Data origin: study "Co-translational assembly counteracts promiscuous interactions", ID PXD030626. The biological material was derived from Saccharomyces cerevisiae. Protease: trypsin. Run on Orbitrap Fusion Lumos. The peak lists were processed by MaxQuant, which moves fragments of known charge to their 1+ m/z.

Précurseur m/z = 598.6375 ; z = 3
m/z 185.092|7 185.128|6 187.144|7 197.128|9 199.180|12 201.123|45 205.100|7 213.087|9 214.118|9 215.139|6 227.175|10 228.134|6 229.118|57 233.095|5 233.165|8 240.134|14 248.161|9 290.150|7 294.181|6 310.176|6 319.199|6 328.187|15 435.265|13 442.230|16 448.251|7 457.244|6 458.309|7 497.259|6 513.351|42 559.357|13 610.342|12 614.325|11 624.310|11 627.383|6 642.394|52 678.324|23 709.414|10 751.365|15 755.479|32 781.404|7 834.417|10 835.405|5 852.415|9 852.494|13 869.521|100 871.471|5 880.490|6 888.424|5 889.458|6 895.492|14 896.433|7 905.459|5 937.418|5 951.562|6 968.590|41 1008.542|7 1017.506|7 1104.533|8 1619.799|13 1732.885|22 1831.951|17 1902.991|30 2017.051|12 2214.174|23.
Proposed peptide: LFHYGSLAAGVGM(+15.99)NAAAK
Assignment confidence: tentative, 60%
Also possible: another sequence or form (tentative, 40%)
Precursor neutral mass: 1792.891 Da
Assignments: y2-NH3 = 201.12; a2 = 233.17; y5-NH3 = 457.24; y7-CH4SO = 614.33; y7 = 678.32; y9 = 834.42; y10-NH3 = 888.42; b8 = 889.46; y10 = 905.46; b10 = 1017.51